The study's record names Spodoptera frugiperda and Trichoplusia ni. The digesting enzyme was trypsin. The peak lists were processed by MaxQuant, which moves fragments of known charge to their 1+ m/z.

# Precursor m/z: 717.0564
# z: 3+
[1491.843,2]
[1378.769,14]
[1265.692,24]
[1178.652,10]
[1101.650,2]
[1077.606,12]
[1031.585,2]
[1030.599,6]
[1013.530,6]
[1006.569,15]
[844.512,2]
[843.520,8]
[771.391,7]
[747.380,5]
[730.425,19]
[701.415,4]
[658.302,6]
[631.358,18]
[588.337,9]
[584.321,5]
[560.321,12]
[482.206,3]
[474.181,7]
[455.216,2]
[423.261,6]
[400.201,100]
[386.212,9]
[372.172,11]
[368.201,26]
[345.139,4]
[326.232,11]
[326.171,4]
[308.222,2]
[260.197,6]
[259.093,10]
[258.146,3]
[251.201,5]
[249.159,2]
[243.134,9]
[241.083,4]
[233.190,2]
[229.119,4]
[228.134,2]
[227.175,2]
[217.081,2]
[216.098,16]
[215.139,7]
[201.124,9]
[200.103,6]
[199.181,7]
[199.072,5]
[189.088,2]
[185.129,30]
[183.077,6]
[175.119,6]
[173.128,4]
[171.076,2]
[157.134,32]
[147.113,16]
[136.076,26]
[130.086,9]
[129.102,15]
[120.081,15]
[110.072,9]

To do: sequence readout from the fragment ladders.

Precursor: m/z 717.0564; charge: 3+; neutral mass: 2148.147 Da.

For the y series, read from the C-terminus and start from water plus a proton (19.018):
y1 147.113: +128.095 = K
y2 260.197: +113.084 = L/I
y3 423.261: +163.064 = Y
y4 560.321: +137.060 = H
y5 631.358: +71.037 = A
y6 730.425: +99.067 = V
y7 843.520: +113.095 = L/I
y8 1006.569: +163.049 = Y
y9 1077.606: +71.037 = A
y10 1178.652: +101.046 = T
y11 1265.692: +87.040 = S
y12 1378.769: +113.077 = L/I
y13 1491.843: +113.074 = L/I
Interval from the last y ion to the full peptide (MH+): 657.31 = a gap, not read here

The b series is read from the N-terminus and starts from a proton (1.007):
b2 185.129: +184.122 = a gap that may be A + L/I (this step gives no order)
b 658.302: +473.173 = a gap, not read here
b 771.391: +113.089 = L/I

Partial sequence: (184.122 Da)(473.173 Da)LLSTAYLVAHYLK. L = Leu or Ile.

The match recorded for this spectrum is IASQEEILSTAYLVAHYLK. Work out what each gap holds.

The gap of 184.122 is IA, calculated 184.121.
The gap of 473.173 is SQEE, calculated 473.176.
The whole peptide comes to 2148.147 Da, against 2148.147 measured.

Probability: 99%
Peak annotations: Imm-H (110.072), y1-H2O (129.102), y1-NH3 (130.086), Imm-Y (136.076), y1 (147.113), a2 (157.134), internal ST-H2O (171.076), internal LS-CO (173.128), b2 (185.129), internal ST (189.088), internal IL-CO (199.181), internal LS (201.124), internal EI-CO (215.139), internal SQ (216.098), internal IL (227.175), internal EE-H2O (241.083), internal EI (243.134), internal EE (259.093), y2 (260.197), internal SQE (345.139), y3 (423.261), internal SQEE (474.181), y4 (560.321), y5 (631.358), b6 (658.302), y6 (730.425), b7 (771.391), y7 (843.520), y8 (1006.569), y9 (1077.606), y10 (1178.652), y11 (1265.692), y12 (1378.769), y13 (1491.843)